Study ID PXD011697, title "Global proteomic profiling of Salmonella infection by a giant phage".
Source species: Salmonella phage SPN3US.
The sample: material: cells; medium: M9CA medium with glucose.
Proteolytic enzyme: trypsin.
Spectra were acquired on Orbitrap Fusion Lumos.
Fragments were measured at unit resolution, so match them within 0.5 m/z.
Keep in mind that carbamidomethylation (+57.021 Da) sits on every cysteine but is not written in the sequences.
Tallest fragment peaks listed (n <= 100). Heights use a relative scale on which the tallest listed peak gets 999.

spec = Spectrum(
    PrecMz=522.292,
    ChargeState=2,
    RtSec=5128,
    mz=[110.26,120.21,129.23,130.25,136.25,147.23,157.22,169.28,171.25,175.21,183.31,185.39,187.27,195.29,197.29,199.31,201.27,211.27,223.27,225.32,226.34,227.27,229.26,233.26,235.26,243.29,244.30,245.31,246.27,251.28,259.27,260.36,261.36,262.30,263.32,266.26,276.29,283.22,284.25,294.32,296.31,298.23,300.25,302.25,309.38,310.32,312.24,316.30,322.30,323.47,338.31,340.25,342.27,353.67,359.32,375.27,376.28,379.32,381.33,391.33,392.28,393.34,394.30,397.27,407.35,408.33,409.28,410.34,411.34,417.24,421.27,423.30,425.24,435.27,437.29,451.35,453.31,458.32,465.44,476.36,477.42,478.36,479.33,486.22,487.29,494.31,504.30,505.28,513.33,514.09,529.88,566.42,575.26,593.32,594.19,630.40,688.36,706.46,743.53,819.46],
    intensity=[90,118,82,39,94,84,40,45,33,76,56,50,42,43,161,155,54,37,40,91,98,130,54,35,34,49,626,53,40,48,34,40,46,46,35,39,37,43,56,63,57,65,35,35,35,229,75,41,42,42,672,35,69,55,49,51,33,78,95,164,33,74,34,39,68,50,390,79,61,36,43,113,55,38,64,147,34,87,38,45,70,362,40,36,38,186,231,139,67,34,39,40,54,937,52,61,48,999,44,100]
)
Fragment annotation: 147.23 y1+, 244.30 y2+, 391.33 y3+, 478.36 y4+, 593.32 y5+, 706.46 y6+, 819.46 y7+, 225.32 b2+, 338.31 b3+, 451.35 b4+, 566.42 b5+, 129.23 y1-H2O+, 226.34 y2-H2O+, 227.27 y2-NH3+, 197.29 a2+, 310.32 a3+, 120.21 F immonium, 392.28 y3+ 13C, 479.33 y4+ 13C, 594.19 y5+ 13C
Peptide matches:
1. [Gln->pyro-Glu]-QLILDSFPK	0.99
Modified residues: cyclisation to pyroglutamate on the N-terminus
Molecular formula: C50H78N10O14
Monoisotopic mass: 1042.5699 Da
Share of listed intensity explained: 51%
Backbone bonds with an ion: 7 of 8
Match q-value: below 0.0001
Observed mass: 1042.569 Da